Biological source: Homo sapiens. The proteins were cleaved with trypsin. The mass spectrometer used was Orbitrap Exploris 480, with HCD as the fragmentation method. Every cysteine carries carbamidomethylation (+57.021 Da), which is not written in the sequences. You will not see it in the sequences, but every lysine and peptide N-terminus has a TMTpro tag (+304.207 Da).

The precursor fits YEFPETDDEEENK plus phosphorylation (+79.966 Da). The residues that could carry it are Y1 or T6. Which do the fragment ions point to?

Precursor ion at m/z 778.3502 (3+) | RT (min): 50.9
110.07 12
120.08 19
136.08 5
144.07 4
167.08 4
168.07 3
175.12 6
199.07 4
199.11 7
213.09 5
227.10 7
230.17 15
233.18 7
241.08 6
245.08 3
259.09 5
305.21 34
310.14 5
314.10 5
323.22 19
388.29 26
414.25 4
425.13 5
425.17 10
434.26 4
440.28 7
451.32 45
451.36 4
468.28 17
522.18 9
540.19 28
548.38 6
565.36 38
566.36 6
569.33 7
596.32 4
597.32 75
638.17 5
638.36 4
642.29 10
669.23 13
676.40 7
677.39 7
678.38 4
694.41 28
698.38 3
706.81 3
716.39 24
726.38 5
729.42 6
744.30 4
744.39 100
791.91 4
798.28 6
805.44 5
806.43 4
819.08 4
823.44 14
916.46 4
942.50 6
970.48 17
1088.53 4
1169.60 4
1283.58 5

Supporting ion data: b2 at 597.32, b3 at 744.39 and b5 at 970.48. Fit: T6, not Y1. Modification site T6, peptide YEFPET(ph)DDEEENK.

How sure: 99%
Annotated peaks: {"b3": 744.39, "b2": 597.32, "y1": 451.32, "y2": 565.36, "tag ion": 305.21, "y3": 694.41, "a3": 716.39, "immonium F": 120.08, "b5": 970.48, "b1": 468.28, "y4": 823.44, "y3-H2O": 676.40, "internal PE": 227.10, "a1": 440.28, "internal PE-CO": 199.11, "y3-NH3": 677.39, "a2": 569.33, "internal EE-H2O": 241.08, "internal PET(ph)DD": 638.17, "b3-H2O": 726.38, "internal EE": 259.09, "b8-H3PO4": 1283.58, "immonium Y": 136.08, "y4-H2O": 805.44, "y4-NH3": 806.43, "internal DE": 245.08}